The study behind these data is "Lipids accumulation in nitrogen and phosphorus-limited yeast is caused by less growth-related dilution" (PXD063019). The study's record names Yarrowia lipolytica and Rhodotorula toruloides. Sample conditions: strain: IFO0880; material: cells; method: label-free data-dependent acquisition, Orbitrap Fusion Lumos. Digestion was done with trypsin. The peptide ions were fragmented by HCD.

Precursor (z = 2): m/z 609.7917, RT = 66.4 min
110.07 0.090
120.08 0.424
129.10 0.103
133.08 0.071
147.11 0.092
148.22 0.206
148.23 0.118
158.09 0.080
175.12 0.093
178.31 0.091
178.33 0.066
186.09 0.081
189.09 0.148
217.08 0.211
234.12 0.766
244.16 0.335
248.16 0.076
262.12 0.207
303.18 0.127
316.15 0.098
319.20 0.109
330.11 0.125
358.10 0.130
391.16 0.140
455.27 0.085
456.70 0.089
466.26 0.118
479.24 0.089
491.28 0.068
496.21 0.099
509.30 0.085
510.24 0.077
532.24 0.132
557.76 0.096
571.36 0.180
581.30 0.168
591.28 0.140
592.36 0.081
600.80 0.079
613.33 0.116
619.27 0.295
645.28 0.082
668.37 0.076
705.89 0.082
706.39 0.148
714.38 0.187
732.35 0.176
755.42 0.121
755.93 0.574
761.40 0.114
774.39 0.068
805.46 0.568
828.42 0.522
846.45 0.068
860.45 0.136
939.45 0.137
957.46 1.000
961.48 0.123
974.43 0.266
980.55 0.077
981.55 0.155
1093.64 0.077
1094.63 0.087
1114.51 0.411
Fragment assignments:
| m/z | ion |
|---|---|
| 147.11 | y1 |
| 248.16 | y2 |
| 319.20 | y3 |
| 466.26 | y4 |
| 613.33 | y5 |
| 714.38 | y6 |
| 828.42 | y7 |
| 957.46 | y8 |
| 479.24 | y8^2 |
| 262.12 | b2 |
| 391.16 | b3 |
| 129.10 | y1-H2O |
| 939.45 | y8-H2O |
| 234.12 | a2 |
| 120.08 | immonium F |
Possible peptides:
* NFENTFFATK (confidence 0.99)
Modifications: none
Calculated mass: 1217.5717 Da
Bonds covered: 8 of 9
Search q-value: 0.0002
Measured neutral mass: 1217.569 Da